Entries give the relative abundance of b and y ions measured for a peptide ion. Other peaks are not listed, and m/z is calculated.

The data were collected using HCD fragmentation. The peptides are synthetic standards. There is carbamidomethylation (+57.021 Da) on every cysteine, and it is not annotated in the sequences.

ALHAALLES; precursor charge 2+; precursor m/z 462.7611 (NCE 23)
106.050	440	y(1)
185.128	10	b(2)
235.092	280	y(2)
289.176	30	b(6) 2+
322.187	40	b(3)
345.719	150	b(7) 2+
348.177	50	y(3)
393.224	70	b(4)
410.240	410	b(8) 2+
464.262	170	b(5)
577.346	719	b(6)
690.430	999	b(7)
819.472	539	b(8)

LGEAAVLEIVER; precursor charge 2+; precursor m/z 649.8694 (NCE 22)
171.113	100	b(2)
175.119	60	y(1)
300.155	210	b(3)
304.162	120	y(2)
371.193	270	b(4)
403.230	150	y(3)
442.230	360	b(5)
516.314	180	y(4)
541.298	470	b(6)
564.817	70	y(10) 2+
593.327	40	y(11) 2+
645.357	509	y(5)
654.382	210	b(7)
758.441	999	y(6)
783.425	100	b(8)
857.509	679	y(7)
896.509	70	b(9)
928.546	440	y(8)
995.577	50	b(10)
999.583	230	y(9)
1124.620	20	b(11)
1128.626	40	y(10)
1185.647	80	y(11)

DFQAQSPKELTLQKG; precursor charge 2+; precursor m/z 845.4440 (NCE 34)
204.134	999	y(2)
263.103	519	b(2)
332.193	190	y(3)
391.161	929	b(3)
445.277	120	y(4)
462.198	569	b(4)
546.325	180	y(5)
550.819	30	y(10) 2+
590.257	90	b(5)
614.848	30	y(11) 2+
623.309	50	b(11) 2+
650.367	120	y(12) 2+
659.409	100	y(6)
677.289	190	b(6)
714.396	80	y(13) 2+
787.930	40	y(14) 2+
788.451	110	y(7)
916.546	50	y(8)
1013.599	370	y(9)
1031.479	120	b(9)
1100.631	340	y(10)
1144.563	90	b(10)
1228.690	110	y(11)
1245.611	80	b(11)
1299.727	170	y(12)
1358.695	20	b(12)

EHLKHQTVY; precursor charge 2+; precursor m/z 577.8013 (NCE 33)
182.081	330	y(1)
267.109	999	b(2)
281.150	268	y(2)
380.193	422	b(3)
387.206	82	b(6) 2+
437.730	556	b(7) 2+
487.264	546	b(8) 2+
508.288	144	b(4)
510.256	62	y(4)
513.280	227	y(8) 2+
645.347	51	b(5)
647.315	196	y(5)
773.405	206	b(6)
775.410	237	y(6)
874.453	175	b(7)
888.494	299	y(7)
973.521	51	b(8)

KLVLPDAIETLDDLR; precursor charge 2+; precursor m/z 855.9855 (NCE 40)
175.119	230	y(1)
242.186	90	b(2)
288.203	999	y(2)
341.255	160	b(3)
403.230	240	y(3)
454.339	140	b(4)
518.257	30	y(4)
631.341	30	y(5)
732.389	100	y(6)
861.431	70	y(7)
974.515	50	y(8)
1045.552	210	y(9)
1160.579	50	y(10)
1257.632	360	y(11)
1370.716	40	y(12)
1469.785	10	y(13)

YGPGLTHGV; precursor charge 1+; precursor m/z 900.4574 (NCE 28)
312.167	999	y(3)
413.214	559	y(4)
488.250	110	b(5)
583.320	340	y(6)
589.298	90	b(6)
680.373	939	y(7)
726.357	769	b(7)
737.394	180	y(8)
783.378	340	b(8)

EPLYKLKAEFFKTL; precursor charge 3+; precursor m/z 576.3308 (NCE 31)
132.102	500	y(1)
227.103	91	b(2)
233.150	999	y(2)
361.245	318	y(3)
472.284	45	b(8) 2+
492.282	182	y(8) 2+
508.313	227	y(4)
548.824	182	y(9) 2+
612.871	500	y(10) 2+
655.381	409	y(5)
694.403	500	y(11) 2+
744.429	45	b(6)
747.921	91	b(12) 2+
750.945	318	y(12) 2+
784.424	182	y(6)
798.445	318	b(13) 2+
799.471	227	y(13) 2+
855.461	227	y(7)
983.556	91	y(8)

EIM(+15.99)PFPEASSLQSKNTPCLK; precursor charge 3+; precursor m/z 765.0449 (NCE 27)
147.113	30	y(1)
243.134	50	b(2)
390.169	120	b(3)
517.280	60	y(4)
618.328	20	y(5)
681.856	30	y(12) 2+
717.375	50	y(13) 2+
732.371	40	y(6)
781.896	20	y(14) 2+
830.422	859	y(15) 2+
860.466	10	y(7)
903.956	70	y(16) 2+
947.498	40	y(8)
952.483	999	y(17) 2+
1026.000	70	y(18) 2+
1075.556	30	y(9)
1362.705	20	y(12)
1433.742	10	y(13)
1659.837	10	y(15)

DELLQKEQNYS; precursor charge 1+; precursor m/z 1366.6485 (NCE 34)
245.077	519	b(2)
269.113	10	y(2)
358.161	999	b(3)
471.245	370	b(4)
511.215	20	y(4)
599.304	110	b(5)
727.398	50	b(6)
768.352	340	y(6)
856.441	380	b(7)
896.411	90	y(7)
984.500	180	b(8)
1009.495	30	y(8)
1098.543	80	b(9)
1122.579	20	y(9)
1251.622	20	y(10)
1261.606	50	b(10)